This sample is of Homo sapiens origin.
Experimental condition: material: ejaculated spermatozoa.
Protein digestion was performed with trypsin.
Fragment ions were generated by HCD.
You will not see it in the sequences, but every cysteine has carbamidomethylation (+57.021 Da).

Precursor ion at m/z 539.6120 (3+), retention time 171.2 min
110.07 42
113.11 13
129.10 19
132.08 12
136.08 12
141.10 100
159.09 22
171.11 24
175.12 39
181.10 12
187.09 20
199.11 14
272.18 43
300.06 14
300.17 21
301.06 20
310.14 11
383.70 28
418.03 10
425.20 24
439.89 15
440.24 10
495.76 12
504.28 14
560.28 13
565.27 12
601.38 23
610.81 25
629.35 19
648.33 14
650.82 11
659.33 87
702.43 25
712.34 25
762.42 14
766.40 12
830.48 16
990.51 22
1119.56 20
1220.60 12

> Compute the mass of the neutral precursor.
The value is 1615.814 Da, the product of (m/z − 1.00728) and 3.

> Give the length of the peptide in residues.
13 residues long.

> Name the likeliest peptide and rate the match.
#1 IWPTECQTGQLKR	secure

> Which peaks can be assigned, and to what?
659.33: y11²⁺, 272.18: a2, 175.12: y1, 610.81: y10²⁺, 702.43: y6, 171.11: int PT-CO, 601.38: y5, 159.09: Imm-W, 990.51: y8, 300.17: b2, 1119.56: y9, 830.48: y7, 439.89: y11³⁺, 199.11: int PT, 560.28: y9²⁺, 1220.60: y10, 495.76: y8²⁺, 181.10: int PT-H2O, 650.82: y11-NH3²⁺